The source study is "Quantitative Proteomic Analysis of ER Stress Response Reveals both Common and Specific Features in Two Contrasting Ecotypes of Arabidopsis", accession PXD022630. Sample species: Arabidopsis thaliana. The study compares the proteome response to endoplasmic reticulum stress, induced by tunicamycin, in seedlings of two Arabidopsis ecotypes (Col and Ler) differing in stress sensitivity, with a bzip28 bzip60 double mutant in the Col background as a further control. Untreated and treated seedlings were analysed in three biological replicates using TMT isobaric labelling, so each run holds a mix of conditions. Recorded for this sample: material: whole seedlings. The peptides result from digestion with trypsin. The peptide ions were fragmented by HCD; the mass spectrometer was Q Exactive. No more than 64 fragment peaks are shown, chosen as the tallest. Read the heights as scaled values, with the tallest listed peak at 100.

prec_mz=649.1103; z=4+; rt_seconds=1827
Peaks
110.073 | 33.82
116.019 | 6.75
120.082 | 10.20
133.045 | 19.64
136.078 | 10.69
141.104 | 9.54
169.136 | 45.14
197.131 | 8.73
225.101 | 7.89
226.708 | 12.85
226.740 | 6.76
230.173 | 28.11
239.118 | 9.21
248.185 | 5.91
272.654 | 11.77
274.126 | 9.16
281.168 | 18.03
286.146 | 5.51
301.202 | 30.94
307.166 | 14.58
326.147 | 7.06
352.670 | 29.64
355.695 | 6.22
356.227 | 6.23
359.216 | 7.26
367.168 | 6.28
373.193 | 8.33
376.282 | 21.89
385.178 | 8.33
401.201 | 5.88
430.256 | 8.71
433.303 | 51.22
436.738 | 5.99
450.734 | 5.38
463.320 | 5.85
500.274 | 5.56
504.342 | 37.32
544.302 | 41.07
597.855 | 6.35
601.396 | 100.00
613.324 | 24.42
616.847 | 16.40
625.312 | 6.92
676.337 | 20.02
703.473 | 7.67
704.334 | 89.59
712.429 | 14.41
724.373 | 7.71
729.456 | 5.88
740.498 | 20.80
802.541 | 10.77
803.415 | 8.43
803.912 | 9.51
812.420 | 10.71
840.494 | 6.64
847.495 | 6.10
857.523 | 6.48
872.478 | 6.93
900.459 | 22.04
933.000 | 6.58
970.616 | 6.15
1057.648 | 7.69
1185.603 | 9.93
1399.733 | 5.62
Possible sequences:
#1 (+229.16)-EANC(+57.02)PVVADITHSLQQPAGK(+229.16) (99%)
Modifications: a TMT 6/10/11-plex tag on the N-terminus, carbamidomethylation on C4 and a TMT 6/10/11-plex tag on K20 | Formula: C106[13C]8H187N29[15N]2O35S | Bond coverage: 15 of 19 | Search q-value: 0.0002 | Neutral mass: 2592.412 Da | Order not fixed by the main ion series: P5-V6, V7-D9, I10-T11
Fragment assignments:
- Imm-H, 110.07
- Imm-C(cam), 133.05
- int. PV-28, 169.14
- int. PV, 197.13
- int. HS, 225.10
- cleaved tag, 230.17
- int. TH, 239.12
- int. VAD, 286.15
- y4^2, 301.20
- int. THS, 326.15
- b1, 359.22
- y1, 376.28
- b2, 430.26
- y2, 433.30
- y3, 504.34
- b3, 544.30
- y9^2, 597.86
- y4, 601.40
- a4, 676.34
- b4, 704.33
- y5-17, 712.43
- y5, 729.46
- b13-18^2, 803.42
- b13-17^2, 803.91
- b13^2, 812.42
- y6-17, 840.49
- y14^2, 847.50
- y6, 857.52
- b6, 900.46
- b15^2, 933.00
- y7, 970.62
- y8, 1057.65
- b9, 1185.60
- b11, 1399.73